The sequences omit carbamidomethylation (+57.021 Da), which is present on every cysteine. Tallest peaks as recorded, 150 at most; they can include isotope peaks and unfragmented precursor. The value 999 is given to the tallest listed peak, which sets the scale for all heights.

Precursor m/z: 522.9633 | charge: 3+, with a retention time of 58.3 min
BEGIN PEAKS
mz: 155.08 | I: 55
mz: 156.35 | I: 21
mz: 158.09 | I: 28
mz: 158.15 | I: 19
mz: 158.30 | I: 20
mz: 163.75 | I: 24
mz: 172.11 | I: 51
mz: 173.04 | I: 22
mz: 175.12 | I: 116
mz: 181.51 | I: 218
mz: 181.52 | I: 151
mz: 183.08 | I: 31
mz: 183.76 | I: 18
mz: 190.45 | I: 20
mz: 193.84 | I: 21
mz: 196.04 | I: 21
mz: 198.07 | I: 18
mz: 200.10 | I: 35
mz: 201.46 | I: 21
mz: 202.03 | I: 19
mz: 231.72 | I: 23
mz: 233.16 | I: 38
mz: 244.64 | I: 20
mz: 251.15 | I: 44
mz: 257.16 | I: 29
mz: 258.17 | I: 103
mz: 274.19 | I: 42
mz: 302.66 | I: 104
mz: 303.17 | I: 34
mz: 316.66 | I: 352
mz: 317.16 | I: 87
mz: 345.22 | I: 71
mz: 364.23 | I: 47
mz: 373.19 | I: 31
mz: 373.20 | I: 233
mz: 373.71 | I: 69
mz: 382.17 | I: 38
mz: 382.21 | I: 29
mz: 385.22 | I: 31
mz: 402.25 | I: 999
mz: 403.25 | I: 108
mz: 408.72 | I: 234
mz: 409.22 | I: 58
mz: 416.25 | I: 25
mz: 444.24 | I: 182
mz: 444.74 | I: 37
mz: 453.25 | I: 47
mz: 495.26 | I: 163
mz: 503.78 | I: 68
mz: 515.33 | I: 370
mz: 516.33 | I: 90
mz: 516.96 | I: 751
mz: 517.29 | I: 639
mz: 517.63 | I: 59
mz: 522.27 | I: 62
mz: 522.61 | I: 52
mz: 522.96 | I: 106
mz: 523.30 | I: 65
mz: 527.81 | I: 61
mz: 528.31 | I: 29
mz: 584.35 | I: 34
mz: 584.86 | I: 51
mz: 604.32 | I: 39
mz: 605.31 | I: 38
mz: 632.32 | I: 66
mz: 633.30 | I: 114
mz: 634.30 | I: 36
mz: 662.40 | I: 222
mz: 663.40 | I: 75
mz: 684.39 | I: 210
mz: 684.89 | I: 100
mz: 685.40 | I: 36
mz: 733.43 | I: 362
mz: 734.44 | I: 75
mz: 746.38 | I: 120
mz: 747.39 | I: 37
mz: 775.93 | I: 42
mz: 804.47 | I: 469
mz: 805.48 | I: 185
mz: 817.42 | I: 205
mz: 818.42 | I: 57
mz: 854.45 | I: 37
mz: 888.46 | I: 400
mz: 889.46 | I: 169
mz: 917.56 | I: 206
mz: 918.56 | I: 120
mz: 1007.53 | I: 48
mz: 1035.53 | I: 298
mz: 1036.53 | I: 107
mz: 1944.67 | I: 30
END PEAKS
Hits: {"QAAELHLAAFLGAVR": "99%"}
Mods: none
Backbone bonds with an ion: 12 of 14
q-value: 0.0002
From protein: Flagellar associated protein (CHLRE_02g077600v5, A0A2K3E0D7)
Protein positions: 1466-1480
Order taken from the database: Q1-A2, A3-E4
Peak identities:
y1	175.12
y2	274.19
y3	345.22
y4	402.25
y5	515.33
y5²⁺	258.17
y6	662.40
y7	733.43
y8	804.47
y9	917.56
y10²⁺	527.81
y11²⁺	584.35
y13²⁺	684.39
b2	200.10
b7²⁺	382.21
b9²⁺	453.25
y1-NH3	158.09
y2-NH3	257.16
y4-NH3	385.22
b2-NH3	183.08
b4-H2O	382.17
b5-H2O	495.26
b6-H2O	632.32
b6-NH3	633.30
b6-H2O²⁺	316.66
b7-NH3	746.38
b7-H2O²⁺	373.20
b8-NH3	817.42
b8-H2O²⁺	408.72
b9-NH3	888.46
b9-H2O²⁺	444.24
b10-NH3	1035.53
a2	172.11
precursor-H2O³⁺	516.96
precursor³⁺	522.96
internal LH	251.15
internal LHL	364.23
b6-H2O²⁺+i	317.16
b7-H2O²⁺+i	373.71
y4+i	403.25
b8-H2O²⁺+i	409.22
b9-H2O²⁺+i	444.74
y5+i	516.33
precursor-H2O³⁺+i	517.29
precursor-H2O³⁺+2i	517.63
precursor³⁺+i	523.30
y10²⁺+i	528.31
b6-NH3+i	634.30
y6+i	663.40
y13²⁺+i	684.89
y13²⁺+2i	685.40
y7+i	734.44
b7-NH3+i	747.39
y8+i	805.48
b8-NH3+i	818.42
b9-NH3+i	889.46
y9+i	918.56
b10-NH3+i	1036.53

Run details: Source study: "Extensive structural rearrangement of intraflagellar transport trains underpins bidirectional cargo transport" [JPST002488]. Species: Chlamydomonas reinhardtii. The sample: strain: CC-4422 (dhc1b-3, mt+); genotype: dhc1b-3 temperature-sensitive dynein-2 heavy chain mutant; material: cilia; treatment: 34 °C for 10 hours, in situ DSSO cross-linking; medium: Tris-acetate-phosphate (TAP); extract: DSSO cross-linked peptides, size exclusion chromatography fraction; fraction: SEC C4. Enzyme: trypsin. Tandem mass spectra were obtained on Orbitrap Eclipse.